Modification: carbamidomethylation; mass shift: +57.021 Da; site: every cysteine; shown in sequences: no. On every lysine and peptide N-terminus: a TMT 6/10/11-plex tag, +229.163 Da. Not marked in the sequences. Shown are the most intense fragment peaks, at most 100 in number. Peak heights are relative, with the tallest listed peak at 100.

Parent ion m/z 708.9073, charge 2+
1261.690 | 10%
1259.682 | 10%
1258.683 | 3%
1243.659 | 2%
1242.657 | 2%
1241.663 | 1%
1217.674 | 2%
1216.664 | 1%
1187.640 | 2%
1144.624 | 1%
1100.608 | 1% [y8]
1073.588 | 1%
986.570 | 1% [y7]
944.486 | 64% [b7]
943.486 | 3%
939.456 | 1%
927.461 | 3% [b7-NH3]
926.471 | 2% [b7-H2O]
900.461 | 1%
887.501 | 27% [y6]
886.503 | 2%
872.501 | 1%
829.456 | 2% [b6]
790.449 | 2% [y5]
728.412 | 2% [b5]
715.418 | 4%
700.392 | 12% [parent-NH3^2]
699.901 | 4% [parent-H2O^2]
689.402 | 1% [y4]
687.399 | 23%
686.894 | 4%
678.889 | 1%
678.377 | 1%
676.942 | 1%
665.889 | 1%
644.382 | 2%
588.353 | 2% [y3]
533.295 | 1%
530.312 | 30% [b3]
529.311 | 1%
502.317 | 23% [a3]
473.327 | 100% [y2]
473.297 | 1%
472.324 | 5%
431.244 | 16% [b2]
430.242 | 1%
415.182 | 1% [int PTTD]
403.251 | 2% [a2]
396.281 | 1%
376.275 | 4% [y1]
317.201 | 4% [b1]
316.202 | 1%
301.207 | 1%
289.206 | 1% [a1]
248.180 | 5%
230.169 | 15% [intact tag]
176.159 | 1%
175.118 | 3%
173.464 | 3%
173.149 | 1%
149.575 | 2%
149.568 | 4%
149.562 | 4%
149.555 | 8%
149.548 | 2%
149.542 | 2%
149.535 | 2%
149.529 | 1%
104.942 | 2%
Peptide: SNVPTTDPK
P(correct): 0.99
Other contenders: none found
PTMs: only the fixed ones; Calculated mass: 1415.8026 Da; Precursor mass error: -1.8 ppm; Bonds covered: 8 of 8; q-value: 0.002; Protein's organism: Chaetomium thermophilum; Termini: one end was not made by the enzyme

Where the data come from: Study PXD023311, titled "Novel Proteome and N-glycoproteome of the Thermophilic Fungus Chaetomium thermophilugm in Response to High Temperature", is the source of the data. Sample: Thermochaetoides thermophila. Sample conditions: strain: CGMCC 3.17990; material: mycelium; medium: CCM medium; time: 3 days growth; temperature: 30, 50 and 55 °C mixed in one TMT set; fraction: 16. Cleavage enzyme: trypsin. Spectra were acquired by HCD fragmentation; the instrument was Q Exactive Plus.